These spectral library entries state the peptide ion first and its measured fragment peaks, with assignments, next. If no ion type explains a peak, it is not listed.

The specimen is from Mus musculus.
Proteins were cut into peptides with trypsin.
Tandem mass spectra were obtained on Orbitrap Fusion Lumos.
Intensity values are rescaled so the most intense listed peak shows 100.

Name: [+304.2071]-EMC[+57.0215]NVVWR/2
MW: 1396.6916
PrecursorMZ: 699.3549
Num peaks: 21
104.053 30 M immonium
112.087 18 R-NH3 immonium
158.093 12 y1-NH3
159.093 32 W immonium
175.120 100 y1
305.216 25 tag ion
344.174 27 y2-NH3
361.200 20 y2
374.150 15 internal C[+57.0215]NV
406.124 20 internal MC[+57.0215]N
434.257 34 b1
460.272 19 y3
505.195 17 internal MC[+57.0215]NV
559.339 18 y4
565.303 21 b2
656.353 13 y5-NH3
673.381 21 y5
725.334 14 b3
839.368 76 b4
938.446 36 b5
964.447 47 y7
How sure: very high, 99%

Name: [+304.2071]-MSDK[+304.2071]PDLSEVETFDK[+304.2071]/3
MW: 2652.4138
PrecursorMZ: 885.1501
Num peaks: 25
120.081 11 F immonium
213.087 13 internal PD
305.215 67 tag ion
408.264 18 a1
436.258 41 b1
451.323 100 y1
523.286 10 b2
535.820 17 b4++
566.352 40 y2
638.312 87 b3
641.853 72 b6++
698.409 10 b7++
713.422 28 y3
741.914 22 b8++
806.432 46 b9++
814.461 32 y4
920.501 14 b11++
943.510 29 y5
1042.589 17 y6
1070.612 9 b4
1109.587 12 y14++
1240.640 13 y8-H2O
1258.665 22 y8
1371.728 10 y9
1583.839 18 y11
How sure: very high, 99%

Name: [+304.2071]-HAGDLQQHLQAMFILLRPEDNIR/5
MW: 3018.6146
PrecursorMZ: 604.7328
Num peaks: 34
101.072 16 Q immonium
104.053 10 M immonium
110.072 100 H immonium
120.082 34 F immonium
175.120 19 y1
221.641 36 b1++
244.094 7 internal AGD
251.152 7 internal HL
305.217 19 tag ion
343.183 39 b4++
370.212 8 internal LQQ
399.728 10 b5++
402.249 21 y3
414.279 9 a1
442.277 21 b1
463.758 23 b6++
527.787 23 b7++
563.331 13 y9++
596.320 12 b8++
619.867 17 y10++
685.356 7 b4
693.401 16 y11++
716.899 10 b10++
743.379 23 y6
752.409 12 b11++
758.926 12 y12++
794.441 26 y13++
849.963 9 y14-NH3++
858.462 33 y14++
915.008 32 y15++
983.546 9 y16++
984.048 14 y16++ 13C
1054.564 8 b7
1108.622 9 y9-NH3
How sure: very high, 99%

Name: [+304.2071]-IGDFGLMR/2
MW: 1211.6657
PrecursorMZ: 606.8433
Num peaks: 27
104.053 9 M immonium
112.088 5 R-NH3 immonium
120.081 24 F immonium
158.093 9 y1-NH3
175.120 42 y1
205.099 3 internal FG
289.134 14 y2-NH3
305.215 11 tag ion
306.162 4 y2
318.184 7 internal FGL
320.127 3 internal GDF
377.149 6 internal GDFG
390.305 7 a1
402.217 4 y3-NH3
418.302 11 b1
459.236 3 y4-NH3
475.322 3 b2
476.266 4 y4
590.350 24 b3
623.336 100 y5
721.344 3 y6-NH3
737.424 5 b4
738.372 3 y6
794.437 28 b5
795.385 9 y7
879.530 5 a6
907.521 9 b6
How sure: very high, 99%

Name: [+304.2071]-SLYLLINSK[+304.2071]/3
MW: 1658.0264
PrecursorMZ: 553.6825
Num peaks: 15
136.076 21 Y immonium
305.216 16 tag ion
392.249 14 b1
451.322 50 y1
477.339 5 a2
487.324 4 b2-H2O
505.332 49 b2
538.352 19 y2
635.375 12 y3-NH3
640.402 17 a3
652.398 36 y3
668.397 100 b3
765.478 4 y4
781.480 63 b4
894.569 14 b5
How sure: very high, 99%

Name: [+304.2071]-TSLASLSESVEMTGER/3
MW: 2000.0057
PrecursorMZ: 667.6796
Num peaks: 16
102.056 41 E immonium
104.053 33 M immonium
175.120 44 y1
305.217 65 tag ion
361.183 32 y3
406.264 29 b1
493.299 89 b2
593.271 35 y5
606.384 100 b3
677.420 86 b4
722.317 70 y6
746.443 92 b5-H2O
764.452 93 b5
908.424 63 y8
1037.457 28 y9
1124.491 78 y10
How sure: very high, 99%